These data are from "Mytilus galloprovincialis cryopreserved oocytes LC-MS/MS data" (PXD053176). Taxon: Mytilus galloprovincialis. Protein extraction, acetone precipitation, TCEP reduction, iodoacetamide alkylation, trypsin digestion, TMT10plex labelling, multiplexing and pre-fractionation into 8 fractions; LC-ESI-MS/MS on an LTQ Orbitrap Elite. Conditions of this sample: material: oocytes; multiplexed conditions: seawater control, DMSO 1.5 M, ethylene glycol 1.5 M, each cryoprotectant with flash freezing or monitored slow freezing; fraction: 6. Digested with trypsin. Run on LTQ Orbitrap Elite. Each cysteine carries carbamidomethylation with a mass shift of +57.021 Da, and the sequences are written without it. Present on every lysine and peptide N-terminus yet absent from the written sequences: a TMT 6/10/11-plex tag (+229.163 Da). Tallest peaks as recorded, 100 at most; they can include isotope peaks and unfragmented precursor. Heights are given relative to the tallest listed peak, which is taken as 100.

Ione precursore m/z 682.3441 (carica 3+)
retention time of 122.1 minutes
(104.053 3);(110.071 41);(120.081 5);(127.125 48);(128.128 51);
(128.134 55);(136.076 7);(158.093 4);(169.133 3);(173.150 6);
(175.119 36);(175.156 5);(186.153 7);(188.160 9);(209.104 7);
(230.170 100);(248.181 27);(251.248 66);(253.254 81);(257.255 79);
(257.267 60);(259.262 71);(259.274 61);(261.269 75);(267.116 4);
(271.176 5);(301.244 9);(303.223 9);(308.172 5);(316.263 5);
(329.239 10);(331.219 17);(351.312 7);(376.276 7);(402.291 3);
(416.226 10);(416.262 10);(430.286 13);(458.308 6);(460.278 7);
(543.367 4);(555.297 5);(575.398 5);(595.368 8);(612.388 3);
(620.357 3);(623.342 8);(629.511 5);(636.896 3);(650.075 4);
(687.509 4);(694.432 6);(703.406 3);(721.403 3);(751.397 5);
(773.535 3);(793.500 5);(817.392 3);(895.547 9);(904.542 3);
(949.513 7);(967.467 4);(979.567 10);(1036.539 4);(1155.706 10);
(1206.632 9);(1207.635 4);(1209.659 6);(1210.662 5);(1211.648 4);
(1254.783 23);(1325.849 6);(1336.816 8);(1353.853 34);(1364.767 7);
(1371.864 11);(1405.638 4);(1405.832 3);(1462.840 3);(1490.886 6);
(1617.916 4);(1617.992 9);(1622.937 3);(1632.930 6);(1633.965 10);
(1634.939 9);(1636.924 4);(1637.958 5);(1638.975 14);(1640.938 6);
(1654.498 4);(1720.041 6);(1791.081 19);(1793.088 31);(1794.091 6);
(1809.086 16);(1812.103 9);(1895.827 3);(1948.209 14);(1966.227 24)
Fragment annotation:
- 104.05: immonium M
- 120.08: immonium F
- 127.13: reporter
- 128.13: reporter
- 128.13: reporter
- 136.08: immonium Y
- 158.09: y1-NH3
- 175.12: y1
- 230.17: cleaved tag
- 301.24: a1
- 329.24: b1
- 416.23: y4
- 460.28: b2
- 555.30: y5-NH3
- 623.34: b3
- 751.40: b5
- 817.39: y7-NH3
- 967.47: b7
- 1405.64: y13-NH3
Best hit: VMYAGSELMFDRPGSR
Confidence: high
Elemental formula: C86[13C]4H142N23[15N]O26S2
Precursor mass error: +1.5 ppm
Protein's organism: Mytilus galloprovincialis
Neutral mass: 2044.010 Da